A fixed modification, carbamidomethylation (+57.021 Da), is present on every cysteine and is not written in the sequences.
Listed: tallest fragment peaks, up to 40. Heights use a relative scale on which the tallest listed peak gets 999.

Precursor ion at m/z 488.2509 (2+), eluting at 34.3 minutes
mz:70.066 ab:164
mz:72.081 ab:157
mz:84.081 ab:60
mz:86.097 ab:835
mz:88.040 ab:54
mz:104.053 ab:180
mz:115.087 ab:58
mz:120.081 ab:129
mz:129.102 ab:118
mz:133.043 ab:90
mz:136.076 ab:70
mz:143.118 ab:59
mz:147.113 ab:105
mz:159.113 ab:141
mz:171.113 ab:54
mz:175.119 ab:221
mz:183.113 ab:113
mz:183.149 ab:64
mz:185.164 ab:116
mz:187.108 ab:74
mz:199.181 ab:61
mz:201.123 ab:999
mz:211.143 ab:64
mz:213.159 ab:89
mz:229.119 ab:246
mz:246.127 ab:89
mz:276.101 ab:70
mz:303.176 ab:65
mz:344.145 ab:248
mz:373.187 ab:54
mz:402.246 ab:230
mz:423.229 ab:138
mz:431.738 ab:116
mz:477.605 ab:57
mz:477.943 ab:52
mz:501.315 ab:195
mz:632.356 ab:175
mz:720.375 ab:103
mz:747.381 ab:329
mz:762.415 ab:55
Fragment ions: 175.119 -> y1; 303.176 -> y2; 402.246 -> y3; 501.315 -> y4; 632.356 -> y5; 747.381 -> y6; 229.119 -> b2; 344.145 -> b3; 88.040 -> a1; 201.123 -> a2; 72.081 -> V immonium; 86.097 -> L/I immonium; 104.053 -> M immonium
Candidate peptides:
#1 DLDMVVQR (0.99)
Mods: none; Elemental formula: C40H70N12O14S; Matched intensity: 62%; Protein: Obscurin (PSYICH_LOCUS8494, A0A9P0GAI6); Neutral mass: 974.487 Da; Residues the ladder does not order: D1-L2

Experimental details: Sample from Psylliodes chrysocephalus. The enzyme used for digestion was trypsin. MS instrument: Q Exactive | fragmentation: HCD.